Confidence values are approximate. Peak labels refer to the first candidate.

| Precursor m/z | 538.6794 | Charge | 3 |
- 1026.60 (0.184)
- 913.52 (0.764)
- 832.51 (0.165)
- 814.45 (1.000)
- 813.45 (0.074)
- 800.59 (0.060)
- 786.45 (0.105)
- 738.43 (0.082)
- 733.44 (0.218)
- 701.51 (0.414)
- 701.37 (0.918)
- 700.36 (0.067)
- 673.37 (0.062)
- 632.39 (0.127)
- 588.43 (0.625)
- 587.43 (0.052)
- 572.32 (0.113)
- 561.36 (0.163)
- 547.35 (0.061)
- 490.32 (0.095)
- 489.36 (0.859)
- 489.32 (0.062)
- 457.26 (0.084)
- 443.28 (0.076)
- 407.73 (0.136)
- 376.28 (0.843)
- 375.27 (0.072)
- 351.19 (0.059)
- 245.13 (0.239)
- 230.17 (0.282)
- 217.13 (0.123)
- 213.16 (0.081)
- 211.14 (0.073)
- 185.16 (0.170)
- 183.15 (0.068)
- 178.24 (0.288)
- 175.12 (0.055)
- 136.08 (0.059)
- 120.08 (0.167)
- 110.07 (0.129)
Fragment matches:
376.28: y1
489.36: y2
588.43: y3
701.51: y4
800.59: y5
443.28: b2
572.32: b3
701.37: b4
814.45: b5
913.52: b6
1026.60: b7
673.37: a4
786.45: a5
185.16: internal LV-CO
213.16: internal LV
230.17: intact tag
Putative peptide: [TMT6plex]-NVEELVIVLK[TMT6plex] 99%
Chemical formula: C69[13C]8H134N14[15N]2O20
Monoisotopic mass: 1613.0169 Da
Precursor error: -0.4 ppm
Intensity explained: 71%
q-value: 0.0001
From protein: Coatomer subunit beta (COPB1, A0ABI7YNT6)
Location: 352-361
Organism: Felis catus
Observed mass: 1613.016 Da
Order not fixed by the main ion series: N1-V2

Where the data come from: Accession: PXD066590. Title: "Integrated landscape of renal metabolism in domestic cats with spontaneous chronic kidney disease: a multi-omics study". The sample was sourced from Felis catus. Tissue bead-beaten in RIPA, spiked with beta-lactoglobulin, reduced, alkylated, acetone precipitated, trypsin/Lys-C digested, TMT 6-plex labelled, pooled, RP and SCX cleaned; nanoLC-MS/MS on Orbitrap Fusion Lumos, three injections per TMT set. Experimental condition: material: kidney medulla. Protease used: trypsin. MS instrument: Orbitrap Fusion Lumos.